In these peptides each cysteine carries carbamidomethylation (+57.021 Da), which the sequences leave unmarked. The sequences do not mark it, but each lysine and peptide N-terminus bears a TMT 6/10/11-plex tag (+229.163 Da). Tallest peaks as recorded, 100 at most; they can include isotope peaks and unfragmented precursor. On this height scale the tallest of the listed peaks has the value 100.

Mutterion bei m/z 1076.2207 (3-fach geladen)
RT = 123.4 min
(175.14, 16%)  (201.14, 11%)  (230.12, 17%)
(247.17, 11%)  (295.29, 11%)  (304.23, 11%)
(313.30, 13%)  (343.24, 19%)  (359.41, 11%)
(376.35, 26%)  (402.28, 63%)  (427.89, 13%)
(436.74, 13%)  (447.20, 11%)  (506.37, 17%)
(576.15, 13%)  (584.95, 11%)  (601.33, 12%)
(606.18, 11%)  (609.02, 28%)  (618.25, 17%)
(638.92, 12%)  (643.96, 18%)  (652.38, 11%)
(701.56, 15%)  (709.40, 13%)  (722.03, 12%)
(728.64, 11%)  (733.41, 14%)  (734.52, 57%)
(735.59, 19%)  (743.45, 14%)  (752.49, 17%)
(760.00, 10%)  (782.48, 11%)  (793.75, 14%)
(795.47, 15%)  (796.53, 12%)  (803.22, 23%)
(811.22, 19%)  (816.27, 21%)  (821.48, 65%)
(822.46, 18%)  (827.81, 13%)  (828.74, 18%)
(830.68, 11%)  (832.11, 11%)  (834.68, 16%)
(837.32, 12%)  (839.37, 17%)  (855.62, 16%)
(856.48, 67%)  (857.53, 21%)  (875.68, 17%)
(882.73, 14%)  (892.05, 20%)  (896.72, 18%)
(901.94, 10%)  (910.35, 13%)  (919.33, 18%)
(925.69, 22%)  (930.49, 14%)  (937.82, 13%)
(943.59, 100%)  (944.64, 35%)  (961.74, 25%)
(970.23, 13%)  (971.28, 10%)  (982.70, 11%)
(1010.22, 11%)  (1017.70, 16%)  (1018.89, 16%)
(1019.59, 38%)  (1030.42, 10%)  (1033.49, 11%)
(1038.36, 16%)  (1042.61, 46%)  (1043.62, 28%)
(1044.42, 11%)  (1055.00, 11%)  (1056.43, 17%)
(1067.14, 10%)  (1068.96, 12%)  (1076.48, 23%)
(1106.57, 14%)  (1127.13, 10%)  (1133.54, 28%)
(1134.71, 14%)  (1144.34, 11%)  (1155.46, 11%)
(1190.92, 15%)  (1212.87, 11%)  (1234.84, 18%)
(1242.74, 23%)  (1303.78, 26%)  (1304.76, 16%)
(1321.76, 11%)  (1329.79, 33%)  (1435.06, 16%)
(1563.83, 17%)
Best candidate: IYIDSPTNTSISAASFSSLVSPQGGDGVAR
Probability: 99%
PTMs: only the fixed ones | Theoretical neutral mass: 3225.6356 Da | Precursor mass error: +1.4 ppm | Matched intensity: 38% | Backbone bonds with an ion: 14 of 29 | Protein match: Sphingomyelin phosphodiesterase 3 (SMPD3, Q9NY59) | Organism: Homo sapiens | Measured neutral mass: 3225.640 Da | Residues the ladder does not order: I3-D4, P6-T7, N8-S10, I11-A14, S15-F16, S18-L19, P22-D26, G27-A29
Assignments: 175.14 y1, 343.24 b1, 402.28 y4, 506.37 b2, 734.52 b4, 735.59 b4 M+1, 782.48 y16^2, 821.48 b5, 822.46 b5 M+1, 856.48 y9, 857.53 y9 M+1, 943.59 y10, 944.64 y10 M+1, 1019.59 b7, 1042.61 y11, 1043.62 y11 M+1, 1234.84 b22^2 or b9, 1242.74 y13, 1321.76 b10, 1329.79 y14, 1563.83 y16

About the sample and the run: The sample analysed here came from Homo sapiens. The proteins underwent trypsin digestion. The measurements used Orbitrap Fusion as the mass spectrometer and HCD for fragmentation. MS2 resolution: low (0.5 m/z tolerance).